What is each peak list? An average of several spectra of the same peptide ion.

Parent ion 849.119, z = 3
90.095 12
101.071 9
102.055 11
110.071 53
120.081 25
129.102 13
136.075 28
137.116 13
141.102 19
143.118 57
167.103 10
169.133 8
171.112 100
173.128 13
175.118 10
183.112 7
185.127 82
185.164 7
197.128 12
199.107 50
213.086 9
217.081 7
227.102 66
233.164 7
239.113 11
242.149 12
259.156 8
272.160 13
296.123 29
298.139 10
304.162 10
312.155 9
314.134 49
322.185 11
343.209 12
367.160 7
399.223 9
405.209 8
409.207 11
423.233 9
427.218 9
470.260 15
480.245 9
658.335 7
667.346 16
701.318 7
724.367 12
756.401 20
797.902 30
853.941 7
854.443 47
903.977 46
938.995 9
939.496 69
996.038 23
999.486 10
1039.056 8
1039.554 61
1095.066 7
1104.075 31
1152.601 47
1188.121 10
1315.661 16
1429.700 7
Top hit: VAAPESLAVLFNPAR(+10.01)NEAYVTHR(+10.01) [99%]
Modifications: a heavy SILAC label on R15 and a heavy SILAC label on R23
Calculated monoisotopic mass: 2544.3352 Da
Share of listed intensity explained: 78%
Cleavages seen: 16 of 22
From protein: Uncharacterized protein YncE (yncE, P76116)
Fragment assignments: 185.13 [y1 +R(+10.01)] | 322.19 [y2 +H] | 423.23 [y3 +T] | 756.40 [y6 +AYV] | 999.49 [y8 +NE] | 667.35 [y11²⁺ +PAR(+10.01)] | 724.37 [y12²⁺ +N] | 797.90 [y13²⁺ +F] | 854.44 [y14²⁺ +L] | 903.98 [y15²⁺ +V] | 939.50 [y16²⁺ +A] | 996.04 [y17²⁺ +L] | 1039.55 [y18²⁺ +S] | 1104.08 [y19²⁺ +E] | 1152.60 [y20²⁺ +P] | 1188.12 [y21²⁺ +A] | 171.11 [b2 +VA] | 242.15 [b3 +A] | 658.34 [y11-H2O²⁺] | 1095.07 [y19-H2O²⁺] | 143.12 [a2] | 199.11 [PE-CO internal] | 217.08 [ES internal] | 227.10 [PE internal] | 239.11 [TH internal] | 272.16 [SLA internal] | 296.12 [PES-H2O internal] | 298.14 [APE internal] | 314.13 [PES internal] | 427.22 [PESL internal] | 102.06 [imm. E] | 110.07 [imm. H] | 120.08 [imm. F] | 136.08 [imm. Y]

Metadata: The specimen is from Escherichia coli. Fragmentation was carried out by HCD.